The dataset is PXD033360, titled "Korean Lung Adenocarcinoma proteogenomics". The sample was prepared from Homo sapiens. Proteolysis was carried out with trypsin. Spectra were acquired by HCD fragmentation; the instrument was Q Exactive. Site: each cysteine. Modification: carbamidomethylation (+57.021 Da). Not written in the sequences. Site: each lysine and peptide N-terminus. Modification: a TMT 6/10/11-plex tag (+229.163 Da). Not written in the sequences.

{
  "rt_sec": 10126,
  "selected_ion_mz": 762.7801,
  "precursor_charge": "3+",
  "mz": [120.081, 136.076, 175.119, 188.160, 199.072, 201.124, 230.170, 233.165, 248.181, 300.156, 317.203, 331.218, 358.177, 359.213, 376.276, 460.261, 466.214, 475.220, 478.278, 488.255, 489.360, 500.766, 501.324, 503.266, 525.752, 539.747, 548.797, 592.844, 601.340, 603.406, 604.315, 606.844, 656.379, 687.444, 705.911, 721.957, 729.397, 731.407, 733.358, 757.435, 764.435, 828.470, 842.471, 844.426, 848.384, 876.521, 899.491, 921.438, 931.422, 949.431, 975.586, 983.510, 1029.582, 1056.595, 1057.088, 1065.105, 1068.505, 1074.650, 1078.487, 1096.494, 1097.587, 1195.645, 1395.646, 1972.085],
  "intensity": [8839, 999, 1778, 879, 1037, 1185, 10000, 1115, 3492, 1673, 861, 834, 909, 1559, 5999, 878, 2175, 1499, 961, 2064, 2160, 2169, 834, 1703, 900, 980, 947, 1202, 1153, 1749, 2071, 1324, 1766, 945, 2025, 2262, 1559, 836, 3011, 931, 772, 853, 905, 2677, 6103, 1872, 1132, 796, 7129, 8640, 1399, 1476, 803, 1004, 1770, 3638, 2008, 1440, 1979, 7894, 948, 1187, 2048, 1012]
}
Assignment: EELQDRLVVVLCNLK [very high]
Monoisotopic mass: 2285.3183 Da
Share of listed intensity explained: 35%
Cleavages seen: 12 of 14
Source protein: Tyrosine--tRNA ligase, cytoplasmic (YARS1, P54577)
Protein positions: 413-427
Taxon: Homo sapiens
Measured neutral mass: 2285.318 Da
Order not fixed by the main ion series: L7-V8, L11-C12
Identified fragments:
230.170,whole tag
331.218,a1
359.213,b1
376.276,y1
460.261,a2
488.255,b2
489.360,y2
500.766,b6++
548.797,b7-NH3++
601.340,b3
603.406,y3
606.844,b8++
656.379,b9++
705.911,b10++
721.957,y10++
729.397,b4
842.471,b12++
844.426,b5
876.521,y5
899.491,b13++
975.586,y6
1074.650,y7
1195.645,b8-NH3